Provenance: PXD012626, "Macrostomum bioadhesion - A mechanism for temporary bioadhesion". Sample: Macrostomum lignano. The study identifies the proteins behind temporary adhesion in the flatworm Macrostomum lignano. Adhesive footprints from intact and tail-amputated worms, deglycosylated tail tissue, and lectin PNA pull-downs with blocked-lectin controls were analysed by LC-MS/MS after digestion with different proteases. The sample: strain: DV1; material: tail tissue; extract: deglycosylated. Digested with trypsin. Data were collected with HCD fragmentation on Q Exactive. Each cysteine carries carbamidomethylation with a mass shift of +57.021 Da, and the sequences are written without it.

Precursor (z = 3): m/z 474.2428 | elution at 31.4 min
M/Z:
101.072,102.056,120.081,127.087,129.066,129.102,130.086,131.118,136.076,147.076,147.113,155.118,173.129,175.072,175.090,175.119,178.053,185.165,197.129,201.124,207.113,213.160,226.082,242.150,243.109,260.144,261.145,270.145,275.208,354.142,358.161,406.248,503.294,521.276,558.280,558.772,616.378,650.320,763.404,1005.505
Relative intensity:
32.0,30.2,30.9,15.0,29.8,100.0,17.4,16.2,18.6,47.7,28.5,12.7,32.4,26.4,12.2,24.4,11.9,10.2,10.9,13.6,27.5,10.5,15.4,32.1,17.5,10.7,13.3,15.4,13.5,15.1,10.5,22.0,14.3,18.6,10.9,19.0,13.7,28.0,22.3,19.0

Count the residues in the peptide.
The peptide is 12 residues long.

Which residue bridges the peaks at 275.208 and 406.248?
Gap: 131.040 | Match: methionine (M) | Residue mass: 131.040

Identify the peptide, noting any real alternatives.
* SSLQNQLEDMKK: very high

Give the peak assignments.
| m/z | ion |
|---|---|
| 147.113 | y1 |
| 275.208 | y2 |
| 406.248 | y3 |
| 521.276 | y4 |
| 261.145 | y4 2+ |
| 650.320 | y5 |
| 763.404 | y6 |
| 1005.505 | y8 |
| 175.072 | b2 |
| 129.102 | y1-H2O |
| 130.086 | y1-NH3 |
| 558.280 | y9-H2O 2+ |
| 558.772 | y9-NH3 2+ |
| 270.145 | b3-H2O |
| 147.076 | a2 |
| 358.161 | LED internal |
| 101.072 | immonium Q |
| 102.056 | immonium E |

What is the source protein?
Paramyosin (A0A1I8H9N2), residues 1383 to 1394; the same sequence is also encoded elsewhere (other genes: 2).

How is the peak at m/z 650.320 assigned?
That's y5 at m/z 650.320, in other words the last 5 residues (EDMKK), charge 1+.